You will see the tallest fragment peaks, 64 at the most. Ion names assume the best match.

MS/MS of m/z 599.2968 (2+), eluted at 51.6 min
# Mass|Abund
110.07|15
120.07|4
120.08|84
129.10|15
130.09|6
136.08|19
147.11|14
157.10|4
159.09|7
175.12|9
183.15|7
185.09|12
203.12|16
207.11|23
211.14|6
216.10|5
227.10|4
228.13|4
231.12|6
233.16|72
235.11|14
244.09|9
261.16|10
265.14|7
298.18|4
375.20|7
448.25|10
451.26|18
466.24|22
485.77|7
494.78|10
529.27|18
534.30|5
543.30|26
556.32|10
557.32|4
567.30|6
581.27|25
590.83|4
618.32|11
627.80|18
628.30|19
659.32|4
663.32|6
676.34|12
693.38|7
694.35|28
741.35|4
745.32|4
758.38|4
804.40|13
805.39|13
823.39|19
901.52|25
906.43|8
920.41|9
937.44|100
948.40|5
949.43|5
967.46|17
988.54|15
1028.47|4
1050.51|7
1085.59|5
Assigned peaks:
175.12 y1
466.24 y4
581.27 y5
694.35 y6
823.39 y7
937.44 y8
1050.51 y9
261.16 b2
375.20 b3
676.34 y6-H2O
805.39 y7-H2O
920.41 y8-NH3
233.16 a2
216.10 int NE-CO
228.13 int IN
244.09 int NE
120.08 imm(F)
Putative peptide: FINELDSGFR
How sure: 99%
PTMs: none
Calculated mass: 1196.5826 Da
Matched intensity: 48%
Cleavages seen: 7 of 9
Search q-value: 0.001
Protein: Translin (Tsn, Q62348)
Organism: Mus musculus
Observed mass: 1196.579 Da
Termini: one end was not made by the enzyme
Order not shown by the fragments: S7-F9

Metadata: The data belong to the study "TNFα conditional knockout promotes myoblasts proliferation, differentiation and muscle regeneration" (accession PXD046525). Organism: Mus musculus. The enzyme used for digestion was trypsin. Mass spectrometer: Orbitrap Exploris 480. Fragmentation method: HCD.